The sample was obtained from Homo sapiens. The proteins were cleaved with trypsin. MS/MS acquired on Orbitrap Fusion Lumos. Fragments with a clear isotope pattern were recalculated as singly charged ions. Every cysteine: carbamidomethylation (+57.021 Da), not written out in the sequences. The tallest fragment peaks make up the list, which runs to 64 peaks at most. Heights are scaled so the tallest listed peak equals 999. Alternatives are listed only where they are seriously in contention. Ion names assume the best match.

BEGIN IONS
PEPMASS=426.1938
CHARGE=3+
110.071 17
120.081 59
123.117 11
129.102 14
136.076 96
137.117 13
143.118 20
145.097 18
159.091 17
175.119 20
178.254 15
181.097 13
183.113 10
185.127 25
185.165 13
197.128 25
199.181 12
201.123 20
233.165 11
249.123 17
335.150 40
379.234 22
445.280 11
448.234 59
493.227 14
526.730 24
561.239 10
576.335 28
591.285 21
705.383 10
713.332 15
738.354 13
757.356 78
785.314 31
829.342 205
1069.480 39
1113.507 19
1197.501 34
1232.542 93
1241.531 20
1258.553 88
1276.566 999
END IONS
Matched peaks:
136.076	imm Y
175.119	y1
335.150	y2
448.234	y3
493.227	y8(2+)
829.342	b7
1113.507	y9
1276.566	precursor
Peptide candidates:
1. YQTVIADICR with a calcium ion in place of two protons (+37.947 Da); the site is not settled [strong]
From protein: Squalene synthase (FDFT1, P37268)
Protein's organism: Homo sapiens
Precursor neutral mass: 1275.560 Da